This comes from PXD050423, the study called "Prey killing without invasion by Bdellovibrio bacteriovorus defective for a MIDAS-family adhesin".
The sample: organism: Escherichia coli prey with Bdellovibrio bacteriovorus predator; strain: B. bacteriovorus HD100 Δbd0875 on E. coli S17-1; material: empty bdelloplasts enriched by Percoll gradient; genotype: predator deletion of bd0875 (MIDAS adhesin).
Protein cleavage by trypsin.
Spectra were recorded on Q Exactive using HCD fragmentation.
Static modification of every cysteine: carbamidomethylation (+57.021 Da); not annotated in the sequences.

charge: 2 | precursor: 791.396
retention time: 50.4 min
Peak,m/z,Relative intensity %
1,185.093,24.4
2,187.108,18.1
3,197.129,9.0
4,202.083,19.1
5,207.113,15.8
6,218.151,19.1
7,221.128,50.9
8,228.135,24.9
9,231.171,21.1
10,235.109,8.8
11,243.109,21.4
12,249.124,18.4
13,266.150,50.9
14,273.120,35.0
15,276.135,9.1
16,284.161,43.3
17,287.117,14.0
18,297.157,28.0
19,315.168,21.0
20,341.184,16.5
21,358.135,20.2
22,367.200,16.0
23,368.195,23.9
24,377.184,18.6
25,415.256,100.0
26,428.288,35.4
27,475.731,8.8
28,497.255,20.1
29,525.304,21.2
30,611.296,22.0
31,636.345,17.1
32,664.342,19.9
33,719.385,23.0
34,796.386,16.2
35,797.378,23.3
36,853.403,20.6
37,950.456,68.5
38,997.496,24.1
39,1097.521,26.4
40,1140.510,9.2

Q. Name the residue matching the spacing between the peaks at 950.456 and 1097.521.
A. The gap amounts to 147.065; the matching residue is phenylalanine (F) at residue mass 147.068.

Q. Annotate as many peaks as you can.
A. b2 228.135; int(GGQ) 243.109; int(NSA) 273.120; y2 287.117; b3-H2O 297.157; b3 315.168; b4-H2O 368.195; y10 2+ 475.731; y4 497.255; y6 611.296; y8 796.386; y9 853.403; y10 950.456; y11 1097.521

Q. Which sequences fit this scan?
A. LNSAVFPGGQGGPLMH [0.99]

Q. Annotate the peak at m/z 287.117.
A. m/z 287.117 represents y2, namely the last 2 residues (MH), charge 1+.

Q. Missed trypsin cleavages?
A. Zero missed sites.

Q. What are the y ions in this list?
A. y2, y4, y6, y8, y9, y10 and y11.